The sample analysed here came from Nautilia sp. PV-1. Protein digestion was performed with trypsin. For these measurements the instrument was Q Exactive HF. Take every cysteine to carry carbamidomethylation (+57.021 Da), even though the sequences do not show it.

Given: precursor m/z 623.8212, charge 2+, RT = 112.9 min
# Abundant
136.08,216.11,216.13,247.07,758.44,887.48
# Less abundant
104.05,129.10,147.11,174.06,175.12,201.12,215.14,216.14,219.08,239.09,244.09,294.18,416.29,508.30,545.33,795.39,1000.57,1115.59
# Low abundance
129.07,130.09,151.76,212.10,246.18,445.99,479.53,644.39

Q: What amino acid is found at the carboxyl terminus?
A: It is lysine (K).

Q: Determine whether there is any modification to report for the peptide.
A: The answer is no.

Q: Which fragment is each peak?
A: y1 +K = 147.11; y2 +V = 246.18; y4 +GI = 416.29; y5 +E = 545.33; y6 +V = 644.39; y7 +N = 758.44; y8 +E = 887.48; y9 +I = 1000.57; y10 +D = 1115.59; b2 +MD = 247.07; y1-18 = 129.10; y1-17 = 130.09; a2 = 219.08; internal EN = 244.09; immonium M = 104.05

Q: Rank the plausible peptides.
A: MDIENVEGIVK
Reliability: 0.99

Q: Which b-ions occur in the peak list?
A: b2.

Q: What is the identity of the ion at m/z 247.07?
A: The ion observed at m/z 247.07 is b2. It represents the first 2 residues (MD), charge 1+.